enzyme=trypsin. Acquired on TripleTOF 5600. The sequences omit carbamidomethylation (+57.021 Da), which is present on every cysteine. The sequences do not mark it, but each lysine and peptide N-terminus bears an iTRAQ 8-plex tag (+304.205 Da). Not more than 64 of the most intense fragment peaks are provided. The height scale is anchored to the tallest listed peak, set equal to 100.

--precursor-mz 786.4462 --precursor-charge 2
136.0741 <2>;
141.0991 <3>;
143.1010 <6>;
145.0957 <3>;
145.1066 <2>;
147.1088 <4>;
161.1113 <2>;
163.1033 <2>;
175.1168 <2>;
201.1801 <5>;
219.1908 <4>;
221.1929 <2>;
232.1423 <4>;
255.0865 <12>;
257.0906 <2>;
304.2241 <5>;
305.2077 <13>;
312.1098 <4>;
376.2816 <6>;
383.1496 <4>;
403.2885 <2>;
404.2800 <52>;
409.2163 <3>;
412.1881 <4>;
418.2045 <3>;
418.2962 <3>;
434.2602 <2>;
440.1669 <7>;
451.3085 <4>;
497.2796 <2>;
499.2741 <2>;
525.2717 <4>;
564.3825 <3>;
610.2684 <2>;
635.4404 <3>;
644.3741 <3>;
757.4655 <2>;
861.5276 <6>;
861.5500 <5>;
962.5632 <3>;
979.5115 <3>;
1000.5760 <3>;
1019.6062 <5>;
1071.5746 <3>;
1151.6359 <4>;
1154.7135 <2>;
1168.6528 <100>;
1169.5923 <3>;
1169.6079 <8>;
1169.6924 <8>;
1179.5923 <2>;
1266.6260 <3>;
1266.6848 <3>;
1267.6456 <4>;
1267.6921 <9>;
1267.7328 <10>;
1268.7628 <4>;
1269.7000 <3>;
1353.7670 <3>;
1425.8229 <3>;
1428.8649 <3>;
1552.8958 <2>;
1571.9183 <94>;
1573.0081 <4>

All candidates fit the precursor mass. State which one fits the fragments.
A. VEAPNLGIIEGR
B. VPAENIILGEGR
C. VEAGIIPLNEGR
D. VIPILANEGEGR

(B)

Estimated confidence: confident, 99%
Peak labels:
y1	175.1168
y2	232.1423
a1	376.2816
b1	404.2800
y4	418.2045
int(PAENI)	525.2717
y6	644.3741
y7	757.4655
y10	1071.5746
b8	1154.7135
y11	1168.6528
precursor	1571.9183